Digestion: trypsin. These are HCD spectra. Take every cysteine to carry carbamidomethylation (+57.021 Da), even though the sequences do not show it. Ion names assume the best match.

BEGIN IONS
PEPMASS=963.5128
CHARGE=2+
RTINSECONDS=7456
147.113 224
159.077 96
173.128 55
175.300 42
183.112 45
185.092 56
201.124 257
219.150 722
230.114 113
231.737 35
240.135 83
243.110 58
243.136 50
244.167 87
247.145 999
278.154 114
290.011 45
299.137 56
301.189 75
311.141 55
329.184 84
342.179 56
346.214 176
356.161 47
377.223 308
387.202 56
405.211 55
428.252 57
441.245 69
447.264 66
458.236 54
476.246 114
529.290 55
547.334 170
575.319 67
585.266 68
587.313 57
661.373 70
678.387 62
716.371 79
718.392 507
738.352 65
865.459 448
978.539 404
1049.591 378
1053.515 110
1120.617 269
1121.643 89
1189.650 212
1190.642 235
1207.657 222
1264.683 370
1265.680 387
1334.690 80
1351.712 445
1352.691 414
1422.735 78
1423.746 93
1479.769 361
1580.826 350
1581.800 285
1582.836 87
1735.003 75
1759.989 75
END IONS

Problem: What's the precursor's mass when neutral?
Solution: It comes to 1925.011 Da, via (m/z − 1.00728) × 2.

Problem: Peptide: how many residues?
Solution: Residues: 20.

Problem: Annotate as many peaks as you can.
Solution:
m/z 147.113: y1+
m/z 278.154: y2+
m/z 377.223: y3+
m/z 547.334: y5+
m/z 661.373: y6+
m/z 718.392: y7+
m/z 865.459: y8+
m/z 978.539: y9+
m/z 1049.591: y10+
m/z 1120.617: y11+
m/z 1207.657: y12+
m/z 1264.683: y13+
m/z 1351.712: y14+
m/z 1422.735: y15+
m/z 1479.769: y16+
m/z 1580.826: y17+
m/z 247.145: b2+
m/z 346.214: b3+
m/z 447.264: b4+
m/z 575.319: b6+
m/z 1189.650: y12-H2O+
m/z 1334.690: y14-NH3+
m/z 1190.642: b13-H2O+
m/z 219.150: a2+
m/z 159.077: TG internal
m/z 173.128: VT-CO internal
m/z 183.112: VT-H2O internal
m/z 201.124: VT internal
m/z 230.114: TGA internal
m/z 243.110: GNA internal
m/z 329.184: VTGA internal
m/z 342.179: GNAV internal
m/z 1265.680: y13+ isotope
m/z 1423.746: y15+ isotope

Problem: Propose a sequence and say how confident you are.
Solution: FVVTGASGSAALFGNAVVMK (prob. 99%)

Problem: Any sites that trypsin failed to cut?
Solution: None.

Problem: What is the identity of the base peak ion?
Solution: The peak at m/z 247.145 is b2+: the first 2 residues (FV), charge 1+.

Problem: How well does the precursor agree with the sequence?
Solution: Error in ppm: +1.5 (calculated m/z 963.5113).

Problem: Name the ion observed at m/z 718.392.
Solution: The m/z 718.392 peak is y7+, meaning the last 7 residues (GNAVVMK), charge 1+.